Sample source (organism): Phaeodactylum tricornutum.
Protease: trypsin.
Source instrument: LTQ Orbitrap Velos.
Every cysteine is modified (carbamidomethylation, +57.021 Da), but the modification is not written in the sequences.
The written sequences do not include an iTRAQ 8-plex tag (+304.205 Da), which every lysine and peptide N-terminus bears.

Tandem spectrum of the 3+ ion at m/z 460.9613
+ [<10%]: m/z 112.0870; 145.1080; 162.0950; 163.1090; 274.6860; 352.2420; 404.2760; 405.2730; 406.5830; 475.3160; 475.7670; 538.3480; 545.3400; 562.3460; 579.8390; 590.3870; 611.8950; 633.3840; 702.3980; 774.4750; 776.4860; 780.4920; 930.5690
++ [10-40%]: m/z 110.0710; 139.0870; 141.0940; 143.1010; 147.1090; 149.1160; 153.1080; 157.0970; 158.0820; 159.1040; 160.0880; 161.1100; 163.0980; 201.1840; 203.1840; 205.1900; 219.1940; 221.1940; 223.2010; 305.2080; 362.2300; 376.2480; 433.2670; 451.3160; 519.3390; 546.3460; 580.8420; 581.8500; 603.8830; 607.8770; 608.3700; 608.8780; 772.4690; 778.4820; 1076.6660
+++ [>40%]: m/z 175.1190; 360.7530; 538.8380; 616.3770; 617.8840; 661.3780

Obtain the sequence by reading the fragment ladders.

The neutral mass of the precursor (m/z 460.9613, 3+) is 1379.862 Da.

b-ion series, N-terminus onward, starting at 1.007 (a proton):
b1 362.2300: +361.2227 = G with the terminal +304.21
b2 433.2670: +71.0370 = A
b3 546.3460: +113.0790 = L/I
b4 661.3780: +115.0320 = D
b5 774.4750: +113.0970 = L/I
Step from the last b ion to MH+ less water: 588.38 = a gap that may be K(+304.21) + R (this step gives no order)

What the steps support is GALDL{588.38}; they leave the rest open. I and L are not distinguished.

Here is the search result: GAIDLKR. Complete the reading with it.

K(+304.21)R weighs 588.401, for the gap of 588.38.
The peptide's calculated mass is 1379.871 Da.

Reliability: secure
Peak annotations:
175.1190 y1
360.7530 y3++
362.2300 b1
433.2670 b2
546.3460 b3
661.3780 b4
774.4750 b5
603.8830 b6++
590.3870 y2-NH3
352.2420 y3-NH3++
405.2730 a2
633.3840 a4
112.0870 imm(R-NH3)
305.2080 cleaved tag